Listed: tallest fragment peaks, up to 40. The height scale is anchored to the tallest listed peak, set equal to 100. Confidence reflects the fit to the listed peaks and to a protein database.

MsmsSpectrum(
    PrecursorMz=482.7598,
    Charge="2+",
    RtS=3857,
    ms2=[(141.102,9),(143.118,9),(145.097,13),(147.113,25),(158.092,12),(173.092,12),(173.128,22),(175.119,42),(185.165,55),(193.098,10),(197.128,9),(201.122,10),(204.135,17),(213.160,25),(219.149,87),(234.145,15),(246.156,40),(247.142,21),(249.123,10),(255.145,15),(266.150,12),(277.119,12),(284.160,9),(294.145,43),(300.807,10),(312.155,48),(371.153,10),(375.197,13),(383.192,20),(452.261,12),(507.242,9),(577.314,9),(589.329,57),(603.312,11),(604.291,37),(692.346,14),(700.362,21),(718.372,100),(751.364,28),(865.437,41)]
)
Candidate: VFETLEAR (very high)
Elemental formula: C43H69N11O14
Calculated mass: 963.5025 Da
Intensity explained: 47%
Order not fixed by the main ion series: T4-L5
What each peak is:
y1	175.119
y2	246.156
y3	375.197
y5	589.329
y6	718.372
y7	865.437
b2	247.142
y1-NH3	158.092
y6-H2O	700.362
a2	219.149
int(FE-CO)	249.123
int(FE)	277.119

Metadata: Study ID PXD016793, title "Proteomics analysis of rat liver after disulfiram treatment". Source organism: Rattus norvegicus. The sample: strain: Sprague-Dawley; material: liver; treatment: disulfiram; dose: 100 mg/kg body weight; medium: standard diet; time: 12 weeks. Digestion enzyme: trypsin. The spectra come from Q Exactive, and fragmentation was by HCD.